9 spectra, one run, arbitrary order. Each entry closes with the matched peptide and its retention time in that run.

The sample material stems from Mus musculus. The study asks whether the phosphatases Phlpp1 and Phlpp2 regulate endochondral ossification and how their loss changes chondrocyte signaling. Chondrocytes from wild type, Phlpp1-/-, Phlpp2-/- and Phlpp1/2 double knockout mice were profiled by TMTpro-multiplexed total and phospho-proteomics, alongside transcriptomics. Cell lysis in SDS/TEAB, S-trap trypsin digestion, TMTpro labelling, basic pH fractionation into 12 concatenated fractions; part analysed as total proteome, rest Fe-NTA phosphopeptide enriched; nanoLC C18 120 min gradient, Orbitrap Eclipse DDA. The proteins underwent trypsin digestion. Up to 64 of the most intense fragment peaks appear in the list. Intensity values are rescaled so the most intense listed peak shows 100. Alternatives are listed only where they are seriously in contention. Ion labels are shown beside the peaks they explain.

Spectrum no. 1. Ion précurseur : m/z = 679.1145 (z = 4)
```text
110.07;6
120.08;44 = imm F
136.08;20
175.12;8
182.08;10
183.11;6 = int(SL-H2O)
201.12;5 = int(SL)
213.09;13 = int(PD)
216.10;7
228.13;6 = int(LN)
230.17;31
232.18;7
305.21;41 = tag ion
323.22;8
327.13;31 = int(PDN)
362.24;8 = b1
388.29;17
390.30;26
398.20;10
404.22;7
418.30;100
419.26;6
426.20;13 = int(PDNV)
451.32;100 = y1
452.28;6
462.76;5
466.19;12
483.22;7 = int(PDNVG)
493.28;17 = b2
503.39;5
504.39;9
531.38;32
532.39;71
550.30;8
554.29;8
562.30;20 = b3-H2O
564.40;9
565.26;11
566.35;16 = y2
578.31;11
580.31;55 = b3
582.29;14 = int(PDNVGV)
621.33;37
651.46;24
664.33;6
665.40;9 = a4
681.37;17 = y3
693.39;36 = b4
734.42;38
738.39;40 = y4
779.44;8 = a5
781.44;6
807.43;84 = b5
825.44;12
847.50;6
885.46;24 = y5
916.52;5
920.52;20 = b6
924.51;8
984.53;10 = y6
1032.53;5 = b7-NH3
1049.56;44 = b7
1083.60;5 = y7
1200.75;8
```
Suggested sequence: [TMTpro]-GMSLNLEPDNVGVVVFGN[Deamidated]DK[TMTpro] (99%)
RT (min): 113.7

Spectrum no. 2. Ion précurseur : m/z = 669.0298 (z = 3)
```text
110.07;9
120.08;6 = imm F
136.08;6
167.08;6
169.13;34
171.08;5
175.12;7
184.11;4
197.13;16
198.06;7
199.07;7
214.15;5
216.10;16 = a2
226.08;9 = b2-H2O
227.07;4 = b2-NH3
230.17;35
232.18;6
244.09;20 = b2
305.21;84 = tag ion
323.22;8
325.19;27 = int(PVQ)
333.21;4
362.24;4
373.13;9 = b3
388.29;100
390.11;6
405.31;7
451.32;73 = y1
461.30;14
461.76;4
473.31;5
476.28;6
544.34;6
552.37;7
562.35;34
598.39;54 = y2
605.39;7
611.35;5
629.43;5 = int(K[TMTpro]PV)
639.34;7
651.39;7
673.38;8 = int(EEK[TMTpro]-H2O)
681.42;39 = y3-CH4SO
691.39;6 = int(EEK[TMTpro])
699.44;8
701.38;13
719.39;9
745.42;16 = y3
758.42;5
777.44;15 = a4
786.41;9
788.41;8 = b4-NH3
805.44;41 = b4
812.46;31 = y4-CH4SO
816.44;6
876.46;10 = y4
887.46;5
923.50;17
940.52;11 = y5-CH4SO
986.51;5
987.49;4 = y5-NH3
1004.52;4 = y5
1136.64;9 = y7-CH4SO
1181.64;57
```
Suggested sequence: NEEK[TMTpro]PVQMM[Oxidation]FK[TMTpro] (99%)
RT (min): 66.1

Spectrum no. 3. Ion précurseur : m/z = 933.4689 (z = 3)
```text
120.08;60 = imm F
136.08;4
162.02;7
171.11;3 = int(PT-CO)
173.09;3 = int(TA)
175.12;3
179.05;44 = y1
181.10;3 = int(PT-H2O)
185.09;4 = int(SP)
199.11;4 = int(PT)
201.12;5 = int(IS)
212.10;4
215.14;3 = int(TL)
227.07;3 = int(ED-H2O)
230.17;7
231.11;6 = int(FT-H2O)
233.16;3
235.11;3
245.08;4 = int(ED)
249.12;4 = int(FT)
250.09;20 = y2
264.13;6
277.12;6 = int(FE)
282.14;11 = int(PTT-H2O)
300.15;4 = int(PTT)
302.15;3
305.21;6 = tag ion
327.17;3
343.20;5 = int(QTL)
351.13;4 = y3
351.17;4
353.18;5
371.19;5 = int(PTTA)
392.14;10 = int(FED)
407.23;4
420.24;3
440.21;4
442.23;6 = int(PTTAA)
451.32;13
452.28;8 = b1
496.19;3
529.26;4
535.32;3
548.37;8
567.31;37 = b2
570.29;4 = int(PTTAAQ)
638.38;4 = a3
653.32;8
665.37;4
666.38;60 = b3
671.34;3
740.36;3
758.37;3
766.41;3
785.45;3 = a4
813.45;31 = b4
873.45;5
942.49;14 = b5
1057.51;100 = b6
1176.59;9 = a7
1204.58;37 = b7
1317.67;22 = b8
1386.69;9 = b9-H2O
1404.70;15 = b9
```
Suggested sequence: [TMTpro]-FDVFEDFISPTTAAQTLLFTAC[Carbamidomethyl] (99%)
RT (min): 134.1

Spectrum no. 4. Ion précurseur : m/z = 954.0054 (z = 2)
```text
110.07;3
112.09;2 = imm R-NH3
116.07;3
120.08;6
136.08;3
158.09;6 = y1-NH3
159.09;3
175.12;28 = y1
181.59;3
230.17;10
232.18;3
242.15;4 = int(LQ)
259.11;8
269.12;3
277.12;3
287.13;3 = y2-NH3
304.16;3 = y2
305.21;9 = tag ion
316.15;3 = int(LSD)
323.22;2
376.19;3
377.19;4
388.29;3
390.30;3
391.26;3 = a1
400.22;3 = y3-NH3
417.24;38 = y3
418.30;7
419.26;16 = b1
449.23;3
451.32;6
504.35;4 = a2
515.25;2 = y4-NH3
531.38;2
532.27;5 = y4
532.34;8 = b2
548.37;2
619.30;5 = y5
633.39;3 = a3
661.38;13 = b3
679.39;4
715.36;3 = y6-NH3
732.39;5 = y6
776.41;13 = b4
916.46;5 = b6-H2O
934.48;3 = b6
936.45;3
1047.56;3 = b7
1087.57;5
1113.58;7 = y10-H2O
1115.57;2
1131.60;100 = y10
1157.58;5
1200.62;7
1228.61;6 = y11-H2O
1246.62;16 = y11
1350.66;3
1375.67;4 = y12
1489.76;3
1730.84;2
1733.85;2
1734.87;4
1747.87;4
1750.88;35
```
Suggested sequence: [TMTpro]-NLEN[Deamidated]GTLQLSDLER (99%)
RT (min): 88.3

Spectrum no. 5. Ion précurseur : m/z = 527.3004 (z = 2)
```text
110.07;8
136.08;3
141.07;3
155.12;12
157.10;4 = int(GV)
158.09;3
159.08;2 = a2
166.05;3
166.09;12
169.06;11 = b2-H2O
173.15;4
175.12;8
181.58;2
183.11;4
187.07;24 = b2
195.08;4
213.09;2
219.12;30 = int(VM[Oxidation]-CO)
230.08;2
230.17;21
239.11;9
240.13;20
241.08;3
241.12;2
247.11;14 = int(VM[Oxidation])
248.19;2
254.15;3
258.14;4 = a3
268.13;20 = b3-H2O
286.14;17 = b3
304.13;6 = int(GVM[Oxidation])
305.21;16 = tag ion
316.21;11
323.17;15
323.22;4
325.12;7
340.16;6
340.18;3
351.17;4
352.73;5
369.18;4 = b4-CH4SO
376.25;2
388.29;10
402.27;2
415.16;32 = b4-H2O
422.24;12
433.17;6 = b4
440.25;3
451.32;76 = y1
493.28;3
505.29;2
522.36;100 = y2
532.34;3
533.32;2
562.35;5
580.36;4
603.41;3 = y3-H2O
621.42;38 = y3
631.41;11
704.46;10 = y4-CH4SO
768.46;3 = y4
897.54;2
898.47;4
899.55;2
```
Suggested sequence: EGVM[Oxidation]VAK[TMTpro] (99%)
RT (min): 41.1

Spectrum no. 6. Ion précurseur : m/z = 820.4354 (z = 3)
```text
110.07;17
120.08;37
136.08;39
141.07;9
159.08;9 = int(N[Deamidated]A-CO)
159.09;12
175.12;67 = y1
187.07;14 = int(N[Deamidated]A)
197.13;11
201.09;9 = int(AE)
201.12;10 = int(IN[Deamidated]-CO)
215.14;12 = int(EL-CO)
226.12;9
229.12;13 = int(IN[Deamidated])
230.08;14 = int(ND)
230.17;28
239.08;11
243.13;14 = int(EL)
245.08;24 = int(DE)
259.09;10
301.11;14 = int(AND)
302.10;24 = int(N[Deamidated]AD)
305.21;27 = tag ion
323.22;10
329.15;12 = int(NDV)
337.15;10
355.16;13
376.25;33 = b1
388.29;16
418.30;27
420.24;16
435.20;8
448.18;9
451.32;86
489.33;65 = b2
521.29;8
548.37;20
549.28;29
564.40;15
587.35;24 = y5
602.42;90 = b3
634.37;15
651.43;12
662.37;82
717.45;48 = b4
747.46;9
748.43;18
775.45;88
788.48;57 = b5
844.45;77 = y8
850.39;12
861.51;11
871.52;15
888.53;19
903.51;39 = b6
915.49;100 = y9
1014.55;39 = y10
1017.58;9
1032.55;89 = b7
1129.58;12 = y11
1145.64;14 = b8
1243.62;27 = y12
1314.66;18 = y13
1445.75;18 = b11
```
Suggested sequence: [TMTpro]-ALIN[Deamidated]ADELANDVAGAEALLDR (99%)
RT (min): 127.7

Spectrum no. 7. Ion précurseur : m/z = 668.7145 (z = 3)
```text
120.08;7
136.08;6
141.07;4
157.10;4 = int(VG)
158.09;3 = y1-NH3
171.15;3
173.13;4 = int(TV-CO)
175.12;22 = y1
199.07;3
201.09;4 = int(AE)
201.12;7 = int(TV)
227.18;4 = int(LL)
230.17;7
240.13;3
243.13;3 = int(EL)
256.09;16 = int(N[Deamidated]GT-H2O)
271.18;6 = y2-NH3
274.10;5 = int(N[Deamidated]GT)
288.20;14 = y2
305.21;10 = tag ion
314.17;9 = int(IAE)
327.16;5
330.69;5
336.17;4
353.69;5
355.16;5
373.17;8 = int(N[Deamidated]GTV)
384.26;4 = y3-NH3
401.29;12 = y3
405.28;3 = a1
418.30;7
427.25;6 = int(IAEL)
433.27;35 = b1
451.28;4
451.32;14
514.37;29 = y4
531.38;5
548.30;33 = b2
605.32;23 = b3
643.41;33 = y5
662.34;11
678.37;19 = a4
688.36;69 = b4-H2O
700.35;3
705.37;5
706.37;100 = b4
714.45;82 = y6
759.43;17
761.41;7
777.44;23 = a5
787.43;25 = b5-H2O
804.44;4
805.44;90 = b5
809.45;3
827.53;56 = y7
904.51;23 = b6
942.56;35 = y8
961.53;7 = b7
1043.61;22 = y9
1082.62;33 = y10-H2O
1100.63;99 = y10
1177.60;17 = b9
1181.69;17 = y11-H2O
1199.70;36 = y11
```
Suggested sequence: [TMTpro]-QN[Deamidated]GTVVGTDIAELLLR (99%)
RT (min): 127.5

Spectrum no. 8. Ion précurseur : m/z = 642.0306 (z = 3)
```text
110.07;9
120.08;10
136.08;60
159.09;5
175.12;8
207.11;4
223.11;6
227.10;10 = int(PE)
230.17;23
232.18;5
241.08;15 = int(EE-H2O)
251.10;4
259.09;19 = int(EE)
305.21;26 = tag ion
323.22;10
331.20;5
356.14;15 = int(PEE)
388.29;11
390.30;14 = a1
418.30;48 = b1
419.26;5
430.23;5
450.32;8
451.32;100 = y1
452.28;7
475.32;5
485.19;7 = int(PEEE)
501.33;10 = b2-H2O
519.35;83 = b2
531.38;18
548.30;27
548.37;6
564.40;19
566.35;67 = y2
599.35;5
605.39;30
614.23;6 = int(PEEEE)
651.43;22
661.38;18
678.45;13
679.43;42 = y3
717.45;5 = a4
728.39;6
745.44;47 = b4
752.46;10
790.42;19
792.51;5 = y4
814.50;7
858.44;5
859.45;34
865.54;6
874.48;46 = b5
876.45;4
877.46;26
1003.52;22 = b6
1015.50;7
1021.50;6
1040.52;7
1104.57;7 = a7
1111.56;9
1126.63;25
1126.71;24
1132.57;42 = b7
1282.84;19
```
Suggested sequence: [TMTpro]-LTPEEEEILN[Deamidated]K[TMTpro] (99%)
RT (min): 93.3

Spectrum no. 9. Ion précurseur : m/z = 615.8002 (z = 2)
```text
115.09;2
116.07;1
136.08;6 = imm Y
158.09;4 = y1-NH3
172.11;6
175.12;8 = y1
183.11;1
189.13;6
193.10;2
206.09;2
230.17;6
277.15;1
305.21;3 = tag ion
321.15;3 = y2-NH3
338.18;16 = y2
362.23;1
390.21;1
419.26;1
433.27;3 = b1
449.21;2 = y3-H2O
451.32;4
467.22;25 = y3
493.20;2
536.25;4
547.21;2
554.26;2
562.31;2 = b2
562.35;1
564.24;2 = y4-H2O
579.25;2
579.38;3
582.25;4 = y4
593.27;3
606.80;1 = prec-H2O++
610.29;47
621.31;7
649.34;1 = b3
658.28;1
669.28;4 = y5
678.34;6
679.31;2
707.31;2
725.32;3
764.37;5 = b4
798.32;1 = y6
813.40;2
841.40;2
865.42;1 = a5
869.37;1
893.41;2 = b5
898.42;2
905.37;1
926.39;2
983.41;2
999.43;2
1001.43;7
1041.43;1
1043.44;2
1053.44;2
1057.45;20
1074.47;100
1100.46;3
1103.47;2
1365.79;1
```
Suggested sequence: [TMTpro]-QESN[Deamidated]EYR (99%)
RT (min): 24.8